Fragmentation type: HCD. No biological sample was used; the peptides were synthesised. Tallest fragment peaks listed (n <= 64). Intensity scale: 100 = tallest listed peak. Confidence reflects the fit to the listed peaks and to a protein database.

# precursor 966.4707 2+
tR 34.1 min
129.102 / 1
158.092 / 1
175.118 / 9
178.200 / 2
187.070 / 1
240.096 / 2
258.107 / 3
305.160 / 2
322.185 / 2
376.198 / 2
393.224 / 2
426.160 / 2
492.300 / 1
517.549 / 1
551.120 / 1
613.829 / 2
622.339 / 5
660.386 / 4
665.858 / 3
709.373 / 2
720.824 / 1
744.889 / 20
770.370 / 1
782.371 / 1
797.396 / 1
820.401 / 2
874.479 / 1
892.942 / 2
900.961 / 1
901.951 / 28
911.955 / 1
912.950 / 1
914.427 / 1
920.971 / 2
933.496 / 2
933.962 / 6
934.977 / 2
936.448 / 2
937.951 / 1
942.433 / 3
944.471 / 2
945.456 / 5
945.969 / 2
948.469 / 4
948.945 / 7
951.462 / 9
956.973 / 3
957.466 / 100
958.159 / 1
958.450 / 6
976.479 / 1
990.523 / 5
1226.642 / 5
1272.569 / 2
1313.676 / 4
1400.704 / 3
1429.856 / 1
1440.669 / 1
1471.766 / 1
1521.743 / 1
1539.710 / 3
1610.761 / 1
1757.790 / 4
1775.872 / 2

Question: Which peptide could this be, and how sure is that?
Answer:
  EQGEASSPRGLC(+57.02)PAVAFR (very high)

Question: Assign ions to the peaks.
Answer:
p-H2O++: 957.466
y(17)++: 901.951
y(14)++: 744.889
y(1): 175.118
y(11)++: 622.339
y(11)-NH3: 1226.642
y(9): 990.523
y(6): 660.386
y(12)-NH3: 1313.676
y(13)-NH3: 1400.704
b(2): 258.107
b(9): 942.433
b(15): 1539.710
y(12)++: 665.858
y(7): 820.401
y(3)-NH3: 376.198
y(3): 393.224
y(17)-H2O++: 892.942
y(2): 322.185
y(13)++: 709.373
y(8): 933.496
b(12): 1272.569
y(2)-NH3: 305.160
b(2)-H2O: 240.096
y(11)-NH3++: 613.829
b(4)-H2O: 426.160
b(16): 1610.761
y(14)-NH3: 1471.766
b(15)++: 770.370
int. GE: 187.070
b(14)++: 720.824
y(1)-NH3: 158.092
b(14): 1440.669
a(9): 914.427
y(4): 492.300